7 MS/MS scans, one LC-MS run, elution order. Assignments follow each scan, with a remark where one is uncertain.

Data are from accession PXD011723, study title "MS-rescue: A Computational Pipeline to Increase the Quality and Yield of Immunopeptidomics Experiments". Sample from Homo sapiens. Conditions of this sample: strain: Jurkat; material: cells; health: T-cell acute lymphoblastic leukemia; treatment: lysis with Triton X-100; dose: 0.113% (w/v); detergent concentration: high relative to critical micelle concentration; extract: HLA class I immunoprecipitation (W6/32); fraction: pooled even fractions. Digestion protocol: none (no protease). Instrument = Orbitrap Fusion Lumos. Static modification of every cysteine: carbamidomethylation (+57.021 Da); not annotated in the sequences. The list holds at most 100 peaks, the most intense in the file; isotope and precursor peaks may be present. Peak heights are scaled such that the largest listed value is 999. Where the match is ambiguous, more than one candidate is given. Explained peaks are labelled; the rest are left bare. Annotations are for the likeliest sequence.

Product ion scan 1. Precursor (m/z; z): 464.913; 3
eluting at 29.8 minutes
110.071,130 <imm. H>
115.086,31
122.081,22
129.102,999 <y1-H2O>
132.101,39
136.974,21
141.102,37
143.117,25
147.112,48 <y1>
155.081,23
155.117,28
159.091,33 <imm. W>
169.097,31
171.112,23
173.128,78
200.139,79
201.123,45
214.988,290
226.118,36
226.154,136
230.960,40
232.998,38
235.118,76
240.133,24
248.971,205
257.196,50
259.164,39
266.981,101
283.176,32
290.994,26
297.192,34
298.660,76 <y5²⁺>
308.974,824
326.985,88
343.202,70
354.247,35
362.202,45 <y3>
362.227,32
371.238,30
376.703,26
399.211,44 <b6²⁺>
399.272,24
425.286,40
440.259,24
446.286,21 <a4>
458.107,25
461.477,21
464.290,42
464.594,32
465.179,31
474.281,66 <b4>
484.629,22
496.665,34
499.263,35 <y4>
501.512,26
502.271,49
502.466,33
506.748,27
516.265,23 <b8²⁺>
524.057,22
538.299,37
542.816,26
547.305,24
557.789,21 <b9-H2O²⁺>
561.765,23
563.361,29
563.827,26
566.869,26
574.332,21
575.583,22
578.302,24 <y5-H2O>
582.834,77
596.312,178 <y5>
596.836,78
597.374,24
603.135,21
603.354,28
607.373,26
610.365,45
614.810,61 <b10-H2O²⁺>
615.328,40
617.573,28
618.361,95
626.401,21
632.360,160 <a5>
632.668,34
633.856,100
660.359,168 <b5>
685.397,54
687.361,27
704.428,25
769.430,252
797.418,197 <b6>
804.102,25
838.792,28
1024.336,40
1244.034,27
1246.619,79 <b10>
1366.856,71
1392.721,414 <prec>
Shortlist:
#1 RVFAWHPHTNK | good
PTMs: none; Elemental formula: C65H93N21O14; Bonds covered: 6 of 10; Source protein: Aladin (AAAS, Q9NRG9)

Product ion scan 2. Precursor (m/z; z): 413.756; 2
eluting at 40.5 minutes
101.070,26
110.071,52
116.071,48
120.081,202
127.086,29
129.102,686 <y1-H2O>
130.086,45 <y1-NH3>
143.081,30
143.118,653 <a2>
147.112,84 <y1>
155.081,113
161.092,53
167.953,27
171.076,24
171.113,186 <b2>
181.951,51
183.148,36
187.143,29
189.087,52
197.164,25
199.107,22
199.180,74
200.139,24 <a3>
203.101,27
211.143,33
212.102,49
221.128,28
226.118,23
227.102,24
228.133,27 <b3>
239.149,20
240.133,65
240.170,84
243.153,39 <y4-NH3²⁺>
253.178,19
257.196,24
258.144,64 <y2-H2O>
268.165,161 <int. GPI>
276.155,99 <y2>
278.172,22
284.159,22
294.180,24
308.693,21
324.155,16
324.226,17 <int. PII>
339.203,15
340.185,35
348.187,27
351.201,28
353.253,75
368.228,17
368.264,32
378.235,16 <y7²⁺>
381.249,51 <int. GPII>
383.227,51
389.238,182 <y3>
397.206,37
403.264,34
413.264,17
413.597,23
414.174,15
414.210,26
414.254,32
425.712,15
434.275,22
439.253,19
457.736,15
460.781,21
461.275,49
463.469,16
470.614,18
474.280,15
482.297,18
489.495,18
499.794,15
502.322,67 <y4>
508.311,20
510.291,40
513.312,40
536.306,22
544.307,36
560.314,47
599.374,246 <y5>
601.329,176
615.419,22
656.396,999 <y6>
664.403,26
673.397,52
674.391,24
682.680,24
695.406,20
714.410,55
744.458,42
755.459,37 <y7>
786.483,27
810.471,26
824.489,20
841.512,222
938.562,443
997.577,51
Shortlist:
#1 AVGPIIEK | firm
PTMs: none; Elemental formula: C38H67N9O11; Bonds covered: 7 of 7; Source protein: E3 ubiquitin-protein ligase UBR4 (UBR4, Q5T4S7)

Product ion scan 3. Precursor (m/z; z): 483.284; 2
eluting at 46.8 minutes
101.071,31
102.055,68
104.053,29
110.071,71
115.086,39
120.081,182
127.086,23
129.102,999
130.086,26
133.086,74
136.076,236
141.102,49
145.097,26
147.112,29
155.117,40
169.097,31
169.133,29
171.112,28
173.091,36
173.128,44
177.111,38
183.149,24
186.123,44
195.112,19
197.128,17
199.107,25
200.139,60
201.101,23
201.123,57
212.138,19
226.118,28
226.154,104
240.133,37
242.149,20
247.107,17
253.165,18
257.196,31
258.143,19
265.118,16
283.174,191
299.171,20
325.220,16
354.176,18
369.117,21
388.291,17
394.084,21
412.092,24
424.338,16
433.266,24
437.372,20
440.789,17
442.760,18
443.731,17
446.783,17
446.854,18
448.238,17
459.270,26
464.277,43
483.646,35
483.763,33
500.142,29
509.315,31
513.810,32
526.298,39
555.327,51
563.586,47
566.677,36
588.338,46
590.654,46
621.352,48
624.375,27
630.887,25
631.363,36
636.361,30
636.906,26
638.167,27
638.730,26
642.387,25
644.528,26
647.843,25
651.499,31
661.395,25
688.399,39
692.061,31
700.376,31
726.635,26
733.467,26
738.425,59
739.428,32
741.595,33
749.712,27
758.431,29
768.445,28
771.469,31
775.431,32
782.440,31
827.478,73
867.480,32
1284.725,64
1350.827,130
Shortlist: none found

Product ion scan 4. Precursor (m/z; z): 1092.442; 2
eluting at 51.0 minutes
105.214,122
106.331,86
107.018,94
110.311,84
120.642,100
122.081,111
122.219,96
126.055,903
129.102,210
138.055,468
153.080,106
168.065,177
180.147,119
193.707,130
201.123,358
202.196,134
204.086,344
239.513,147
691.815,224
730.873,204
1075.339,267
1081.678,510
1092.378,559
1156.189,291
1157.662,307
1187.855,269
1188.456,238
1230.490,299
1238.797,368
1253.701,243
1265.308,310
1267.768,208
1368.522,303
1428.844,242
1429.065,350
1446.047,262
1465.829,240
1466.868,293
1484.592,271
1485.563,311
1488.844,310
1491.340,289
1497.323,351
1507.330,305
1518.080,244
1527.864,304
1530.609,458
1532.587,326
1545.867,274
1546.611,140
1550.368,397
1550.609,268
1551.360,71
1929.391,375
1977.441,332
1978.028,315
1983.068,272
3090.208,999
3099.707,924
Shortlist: not identified

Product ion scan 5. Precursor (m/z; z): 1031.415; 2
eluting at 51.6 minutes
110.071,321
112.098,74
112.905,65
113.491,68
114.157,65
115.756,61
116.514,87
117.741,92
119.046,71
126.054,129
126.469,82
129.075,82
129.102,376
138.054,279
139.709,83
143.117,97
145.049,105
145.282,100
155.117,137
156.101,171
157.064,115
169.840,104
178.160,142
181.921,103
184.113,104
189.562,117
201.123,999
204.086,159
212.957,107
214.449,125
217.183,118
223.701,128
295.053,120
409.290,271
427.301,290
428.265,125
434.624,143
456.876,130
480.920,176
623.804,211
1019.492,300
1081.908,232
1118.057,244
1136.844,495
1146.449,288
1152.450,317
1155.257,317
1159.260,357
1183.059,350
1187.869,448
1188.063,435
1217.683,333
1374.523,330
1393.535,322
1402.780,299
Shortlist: unidentified

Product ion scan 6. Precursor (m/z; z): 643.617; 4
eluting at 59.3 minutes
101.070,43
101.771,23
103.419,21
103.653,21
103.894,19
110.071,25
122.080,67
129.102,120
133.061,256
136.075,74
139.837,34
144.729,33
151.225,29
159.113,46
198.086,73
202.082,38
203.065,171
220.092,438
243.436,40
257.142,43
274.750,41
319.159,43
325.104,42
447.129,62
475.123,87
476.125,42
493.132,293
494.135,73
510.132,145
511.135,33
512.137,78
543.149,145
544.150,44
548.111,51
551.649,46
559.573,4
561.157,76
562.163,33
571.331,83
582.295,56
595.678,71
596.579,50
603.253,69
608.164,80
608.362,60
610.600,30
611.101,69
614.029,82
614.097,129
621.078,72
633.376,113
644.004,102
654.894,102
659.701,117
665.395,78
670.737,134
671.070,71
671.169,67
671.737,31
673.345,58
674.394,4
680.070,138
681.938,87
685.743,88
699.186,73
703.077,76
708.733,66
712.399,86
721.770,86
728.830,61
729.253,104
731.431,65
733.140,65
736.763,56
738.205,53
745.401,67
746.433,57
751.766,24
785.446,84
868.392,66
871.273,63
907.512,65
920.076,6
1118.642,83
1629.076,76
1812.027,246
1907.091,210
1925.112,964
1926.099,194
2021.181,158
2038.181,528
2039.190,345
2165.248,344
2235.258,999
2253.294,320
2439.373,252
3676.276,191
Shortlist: not identified

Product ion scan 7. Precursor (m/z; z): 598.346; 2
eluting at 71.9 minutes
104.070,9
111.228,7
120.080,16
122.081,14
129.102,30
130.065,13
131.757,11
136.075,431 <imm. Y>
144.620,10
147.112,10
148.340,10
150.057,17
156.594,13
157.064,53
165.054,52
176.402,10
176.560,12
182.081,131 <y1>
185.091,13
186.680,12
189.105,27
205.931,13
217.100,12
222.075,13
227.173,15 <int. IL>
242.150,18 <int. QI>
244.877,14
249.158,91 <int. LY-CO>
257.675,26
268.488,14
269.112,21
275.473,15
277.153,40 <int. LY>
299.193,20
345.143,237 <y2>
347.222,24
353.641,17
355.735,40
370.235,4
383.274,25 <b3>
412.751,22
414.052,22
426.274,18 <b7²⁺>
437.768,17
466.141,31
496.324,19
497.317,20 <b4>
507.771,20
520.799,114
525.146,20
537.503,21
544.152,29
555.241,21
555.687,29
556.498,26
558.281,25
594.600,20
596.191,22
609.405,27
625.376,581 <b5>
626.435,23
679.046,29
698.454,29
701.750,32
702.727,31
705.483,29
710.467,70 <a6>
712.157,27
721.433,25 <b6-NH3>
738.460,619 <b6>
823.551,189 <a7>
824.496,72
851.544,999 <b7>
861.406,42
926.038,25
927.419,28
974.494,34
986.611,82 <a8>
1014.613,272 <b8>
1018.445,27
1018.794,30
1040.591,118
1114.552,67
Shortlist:
#1 RILNQILYY | good
PTMs: none; Elemental formula: C57H90N14O14; Bonds covered: 6 of 8; Source protein: FYVE, RhoGEF and PH domain-containing protein 6 (FGD6, Q6ZV73)